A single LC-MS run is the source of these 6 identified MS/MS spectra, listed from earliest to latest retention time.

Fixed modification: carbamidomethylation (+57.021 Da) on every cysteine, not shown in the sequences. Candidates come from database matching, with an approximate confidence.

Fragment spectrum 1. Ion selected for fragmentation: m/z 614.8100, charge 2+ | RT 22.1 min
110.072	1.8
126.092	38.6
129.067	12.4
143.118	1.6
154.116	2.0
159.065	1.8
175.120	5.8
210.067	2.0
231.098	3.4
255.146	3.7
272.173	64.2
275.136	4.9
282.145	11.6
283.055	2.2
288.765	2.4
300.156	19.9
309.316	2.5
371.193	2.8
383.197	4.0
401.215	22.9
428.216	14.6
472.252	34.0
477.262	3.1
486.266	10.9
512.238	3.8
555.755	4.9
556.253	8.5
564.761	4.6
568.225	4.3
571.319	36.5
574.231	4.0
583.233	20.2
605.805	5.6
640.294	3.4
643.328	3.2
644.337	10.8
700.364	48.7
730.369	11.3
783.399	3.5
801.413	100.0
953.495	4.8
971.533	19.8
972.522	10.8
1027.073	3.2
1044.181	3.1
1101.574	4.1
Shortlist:
1. GAEK[Acetyl]TEVAEPR [near certain, 98%]
Mods: acetylation on K4
Monoisotopic mass: 1227.6095 Da
Precursor mass error: -3.3 ppm
Protein's organism: Homo sapiens
Measured neutral mass: 1227.605 Da
Ions assigned: K(ac)-NH3 immonium = 126.092; b2 = 129.067; K(ac) immonium = 143.118; y1 = 175.120; TE internal = 231.098; y2-NH3 = 255.146; y2 = 272.173; EK[Acetyl]-H2O internal = 282.145; EK[Acetyl] internal = 300.156; AEK[Acetyl] internal = 371.193; y3 = 401.215; b4 = 428.216; y4 = 472.252; y8-H2O 2+ = 477.262; y8 2+ = 486.266; b5-NH3 = 512.238; y5 = 571.319; parent-H2O 2+ = 605.805; b6-H2O = 640.294; y6 = 700.364; y7-H2O = 783.399; y7 = 801.413

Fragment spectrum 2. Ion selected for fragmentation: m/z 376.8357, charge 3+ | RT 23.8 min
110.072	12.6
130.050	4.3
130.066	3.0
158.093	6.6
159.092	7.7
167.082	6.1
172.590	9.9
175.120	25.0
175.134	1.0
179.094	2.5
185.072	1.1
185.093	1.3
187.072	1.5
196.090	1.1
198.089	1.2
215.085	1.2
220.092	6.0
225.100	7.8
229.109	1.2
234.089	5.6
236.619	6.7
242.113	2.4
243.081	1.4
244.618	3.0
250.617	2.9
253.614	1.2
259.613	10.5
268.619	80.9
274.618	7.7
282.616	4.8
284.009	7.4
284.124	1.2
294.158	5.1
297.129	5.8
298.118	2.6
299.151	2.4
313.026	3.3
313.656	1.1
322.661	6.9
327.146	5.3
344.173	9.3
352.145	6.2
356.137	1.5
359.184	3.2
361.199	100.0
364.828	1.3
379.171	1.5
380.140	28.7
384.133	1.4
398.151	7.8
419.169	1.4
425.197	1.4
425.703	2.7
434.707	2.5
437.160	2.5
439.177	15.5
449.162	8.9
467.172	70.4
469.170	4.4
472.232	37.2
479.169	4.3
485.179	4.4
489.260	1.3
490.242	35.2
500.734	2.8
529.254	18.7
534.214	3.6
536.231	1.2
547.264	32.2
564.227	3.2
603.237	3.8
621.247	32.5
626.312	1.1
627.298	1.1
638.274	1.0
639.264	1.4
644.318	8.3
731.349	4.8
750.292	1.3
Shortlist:
1. EMHSPGQ[Deamidated]WR [near certain, 99%]
Mods: deamidation on Q7
Monoisotopic mass: 1127.4818 Da
Precursor mass error: +3.0 ppm
Protein's organism: Homo sapiens
Measured neutral mass: 1127.485 Da
Ions assigned: H immonium = 110.072; y1-NH3 = 158.093; W immonium = 159.092; SP-H2O internal = 167.082; y2-NH3 2+ = 172.590; y1 = 175.120; SP internal = 185.093; GQ[Deamidated] internal = 187.072; HS internal = 225.100; b4-H2O 2+ = 234.089; SPG internal = 242.113; b2-H2O = 243.081; b5-H2O 2+ = 282.616; PGQ[Deamidated] internal = 284.124; y5 2+ = 322.661; y2-NH3 = 344.173; MHS internal = 356.137; y2 = 361.199; HSPG internal = 379.171; b3-H2O = 380.140; b3 = 398.151; y7-H2O 2+ = 425.703; y7 2+ = 434.707; b4-H2O = 467.172; y3-H2O = 472.232; b4 = 485.179; y3 = 490.242; y4-H2O = 529.254; y4 = 547.264; b5-H2O = 564.227; b6-H2O = 621.247; y5 = 644.318; y6 = 731.349; b7-H2O = 750.292

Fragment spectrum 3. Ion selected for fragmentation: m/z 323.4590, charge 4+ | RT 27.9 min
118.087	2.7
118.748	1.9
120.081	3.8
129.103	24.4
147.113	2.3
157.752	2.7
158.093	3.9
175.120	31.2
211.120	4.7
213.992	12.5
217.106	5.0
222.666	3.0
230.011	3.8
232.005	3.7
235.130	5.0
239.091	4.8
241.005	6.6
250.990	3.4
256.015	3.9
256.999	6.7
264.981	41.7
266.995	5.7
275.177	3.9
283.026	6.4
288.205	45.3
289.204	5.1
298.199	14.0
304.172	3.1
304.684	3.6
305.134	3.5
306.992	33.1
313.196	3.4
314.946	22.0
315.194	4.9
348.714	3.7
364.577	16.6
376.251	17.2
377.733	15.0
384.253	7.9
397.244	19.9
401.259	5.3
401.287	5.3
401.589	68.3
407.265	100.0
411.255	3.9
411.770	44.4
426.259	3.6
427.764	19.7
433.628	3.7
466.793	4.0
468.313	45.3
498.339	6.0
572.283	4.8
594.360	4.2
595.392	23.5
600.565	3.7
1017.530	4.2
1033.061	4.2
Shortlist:
1. AQRLARPPLLR [near certain, 99%]
Mods: none
Monoisotopic mass: 1289.8044 Da
Precursor mass error: +1.9 ppm
Protein's organism: Homo sapiens
Measured neutral mass: 1289.807 Da
Ions assigned: y1-NH3 = 158.093; y1 = 175.120; y2 = 288.205; y5 2+ = 298.199; b6 2+ = 348.714; y9 3+ = 364.577; y6 2+ = 376.251; b7 2+ = 397.244; y3 = 401.287; y10 3+ = 407.265; y7 2+ = 411.770; y8 2+ = 468.313; y4 = 498.339; y5 = 595.392

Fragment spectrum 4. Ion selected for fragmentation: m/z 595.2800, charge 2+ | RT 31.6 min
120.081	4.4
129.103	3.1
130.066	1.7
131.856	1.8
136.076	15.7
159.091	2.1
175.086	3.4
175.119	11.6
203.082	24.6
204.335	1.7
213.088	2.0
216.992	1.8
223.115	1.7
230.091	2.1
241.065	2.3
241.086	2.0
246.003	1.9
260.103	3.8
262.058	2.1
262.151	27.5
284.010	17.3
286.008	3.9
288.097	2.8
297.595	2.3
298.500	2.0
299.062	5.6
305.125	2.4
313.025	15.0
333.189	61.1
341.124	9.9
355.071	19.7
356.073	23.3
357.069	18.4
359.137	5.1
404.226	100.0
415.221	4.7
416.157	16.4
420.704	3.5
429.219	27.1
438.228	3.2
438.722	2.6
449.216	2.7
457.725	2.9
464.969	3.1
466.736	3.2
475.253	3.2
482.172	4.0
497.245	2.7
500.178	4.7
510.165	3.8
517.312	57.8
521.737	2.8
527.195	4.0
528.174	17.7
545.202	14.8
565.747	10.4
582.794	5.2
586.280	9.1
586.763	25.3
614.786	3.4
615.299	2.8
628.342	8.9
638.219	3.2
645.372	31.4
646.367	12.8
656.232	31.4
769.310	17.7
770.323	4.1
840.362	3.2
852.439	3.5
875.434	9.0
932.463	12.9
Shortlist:
1. [Carbamyl]-Q[Deamidated]EGWQLAASR [very likely, 90%]
Mods: carbamylation on the N-terminus and deamidation on Q1
Monoisotopic mass: 1188.5524 Da
Precursor mass error: -5.8 ppm
Protein's organism: Homo sapiens
Measured neutral mass: 1188.545 Da
Ions assigned: W immonium = 159.091; y1 = 175.119; y2 = 262.151; y3 = 333.189; y4 = 404.226; y5 = 517.312; b4-H2O = 527.195; b4-NH3 = 528.174; b4 = 545.202; parent-H2O 2+ = 586.280; y6-NH3 = 628.342; y6 = 645.372; b5-NH3 = 656.232; b6-NH3 = 769.310; b7-NH3 = 840.362

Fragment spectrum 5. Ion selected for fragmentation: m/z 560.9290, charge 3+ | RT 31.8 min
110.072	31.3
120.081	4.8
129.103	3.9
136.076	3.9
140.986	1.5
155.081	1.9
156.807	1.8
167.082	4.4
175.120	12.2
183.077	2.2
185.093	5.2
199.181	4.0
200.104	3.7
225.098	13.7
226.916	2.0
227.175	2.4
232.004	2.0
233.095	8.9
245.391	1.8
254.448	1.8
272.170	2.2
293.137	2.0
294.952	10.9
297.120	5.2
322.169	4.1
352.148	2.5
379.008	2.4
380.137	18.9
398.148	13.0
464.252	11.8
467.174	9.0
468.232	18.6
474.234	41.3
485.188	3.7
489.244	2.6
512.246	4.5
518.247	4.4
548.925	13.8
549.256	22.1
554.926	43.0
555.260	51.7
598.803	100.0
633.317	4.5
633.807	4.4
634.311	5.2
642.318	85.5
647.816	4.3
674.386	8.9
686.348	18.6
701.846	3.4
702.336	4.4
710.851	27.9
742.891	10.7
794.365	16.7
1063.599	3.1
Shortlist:
1. EMHSPGQWRSFYR [very likely, 90%]
Mods: none
Monoisotopic mass: 1679.7627 Da
Precursor mass error: +1.5 ppm
Protein's organism: Homo sapiens
Measured neutral mass: 1679.765 Da
Ions assigned: H immonium = 110.072; F immonium = 120.081; Y immonium = 136.076; PG internal = 155.081; SP-H2O internal = 167.082; y1 = 175.120; SP internal = 185.093; HS internal = 225.098; a2 = 233.095; b3-H2O = 380.137; b3 = 398.148; b4-H2O = 467.174; y3-NH3 = 468.232; y11 3+ = 474.234; b4 = 485.188; parent-H2O 3+ = 554.926; b9 2+ = 555.260; y9 2+ = 598.803; y10-H2O 2+ = 633.317; y10-NH3 2+ = 633.807; y10-NH3 2+ iso1 = 634.311; y10 2+ = 642.318; y11-H2O 2+ = 701.846; y11-NH3 2+ = 702.336; y11 2+ = 710.851

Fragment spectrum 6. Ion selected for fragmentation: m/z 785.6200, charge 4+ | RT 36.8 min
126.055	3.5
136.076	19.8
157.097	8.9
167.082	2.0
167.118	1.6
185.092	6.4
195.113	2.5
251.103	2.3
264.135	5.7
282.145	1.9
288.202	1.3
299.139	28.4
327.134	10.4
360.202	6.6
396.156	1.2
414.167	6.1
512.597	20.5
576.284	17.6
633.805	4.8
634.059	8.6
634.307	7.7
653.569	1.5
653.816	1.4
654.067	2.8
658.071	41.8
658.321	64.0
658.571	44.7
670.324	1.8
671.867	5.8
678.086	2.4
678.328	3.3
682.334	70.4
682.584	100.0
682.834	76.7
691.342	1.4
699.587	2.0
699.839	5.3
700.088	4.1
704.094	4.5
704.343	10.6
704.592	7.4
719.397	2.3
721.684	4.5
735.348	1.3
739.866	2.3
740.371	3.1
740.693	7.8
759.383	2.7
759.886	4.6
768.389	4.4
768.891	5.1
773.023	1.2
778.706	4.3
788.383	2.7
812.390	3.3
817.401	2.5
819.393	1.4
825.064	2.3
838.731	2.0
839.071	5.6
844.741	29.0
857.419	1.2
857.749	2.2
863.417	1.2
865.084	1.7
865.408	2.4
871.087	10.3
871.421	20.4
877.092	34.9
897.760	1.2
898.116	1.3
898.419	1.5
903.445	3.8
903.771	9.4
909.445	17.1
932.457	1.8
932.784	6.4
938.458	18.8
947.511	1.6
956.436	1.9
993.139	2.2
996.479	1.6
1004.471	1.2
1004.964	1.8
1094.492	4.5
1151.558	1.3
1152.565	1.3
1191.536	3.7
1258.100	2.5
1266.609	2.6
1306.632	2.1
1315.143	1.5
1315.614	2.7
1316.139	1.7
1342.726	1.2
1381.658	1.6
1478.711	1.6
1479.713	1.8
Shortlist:
1. YYSPPPTNGPGPNFDLRDGYPDRYQPR [near certain, 99%]
Mods: none
Monoisotopic mass: 3138.4584 Da
Precursor mass error: -2.4 ppm
Protein's organism: Homo sapiens
Measured neutral mass: 3138.451 Da
Ions assigned: Y immonium = 136.076; SPP-H2O internal = 264.135; SPP internal = 282.145; a2 = 299.139; b2 = 327.134; y5 2+ = 360.202; b3-H2O = 396.156; b3 = 414.167; y12 3+ = 512.597; y9 2+ = 576.284; y10 2+ = 633.805; y16 3+ = 670.324; y24 4+ = 682.334; y24 4+ iso1 = 682.584; y24 4+ iso2 = 682.834; y25 4+ = 704.094; y25 4+ iso1 = 704.343; y25 4+ iso2 = 704.592; y5 = 719.397; y18 3+ = 721.684; y19 3+ = 740.693; y12-H2O 2+ = 759.383; y12-NH3 2+ = 759.886; y12 2+ = 768.389; y12 2+ iso1 = 768.891; y20 3+ = 778.706; y21 3+ = 812.390; y6-NH3 = 817.401; y22 3+ = 844.741; y23 3+ = 877.092; y24 3+ = 909.445; y25 3+ = 938.458; y16-NH3 2+ = 996.479; y9 = 1151.558; y9 iso1 = 1152.565; y22-NH3 2+ = 1258.100; y23-NH3 2+ = 1306.632; y23 2+ = 1315.143; y26-H2O 2+ = 1479.713

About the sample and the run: Sample organism: Homo sapiens. Digestion protease: trypsin. MS/MS fragmentation: HCD.